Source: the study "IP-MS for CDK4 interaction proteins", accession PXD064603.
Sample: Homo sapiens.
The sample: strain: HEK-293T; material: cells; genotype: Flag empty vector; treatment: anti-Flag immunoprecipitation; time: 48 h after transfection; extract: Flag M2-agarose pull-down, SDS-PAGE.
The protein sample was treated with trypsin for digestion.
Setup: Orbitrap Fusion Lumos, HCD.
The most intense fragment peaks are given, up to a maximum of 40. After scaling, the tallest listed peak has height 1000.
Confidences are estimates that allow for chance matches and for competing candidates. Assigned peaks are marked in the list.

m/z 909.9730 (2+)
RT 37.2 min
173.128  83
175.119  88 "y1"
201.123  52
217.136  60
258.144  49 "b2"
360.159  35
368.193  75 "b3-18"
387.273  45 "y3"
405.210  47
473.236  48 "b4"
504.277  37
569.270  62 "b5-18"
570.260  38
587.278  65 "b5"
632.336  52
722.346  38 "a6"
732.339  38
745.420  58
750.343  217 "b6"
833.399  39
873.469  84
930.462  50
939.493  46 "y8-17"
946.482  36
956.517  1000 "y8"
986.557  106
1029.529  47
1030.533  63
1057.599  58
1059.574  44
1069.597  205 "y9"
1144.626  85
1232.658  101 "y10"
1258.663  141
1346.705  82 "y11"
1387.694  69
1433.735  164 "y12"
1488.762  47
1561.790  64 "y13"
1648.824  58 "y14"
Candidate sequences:
- [Carbamidomethyl]-ISQSNYIPTQQDVLR	0.85
Modified residues: carbamidomethylation on the N-terminus
Theoretical neutral mass: 1817.9272 Da
Error: +2.3 ppm
Intensity explained: 64%
Protein match: Guanine nucleotide-binding protein G(i) subunit alpha-3 (GNAI3, P08754)
Protein positions: 162-176
Observed mass: 1817.931 Da
Residues whose order the peaks leave open: P8-D12, V13-L14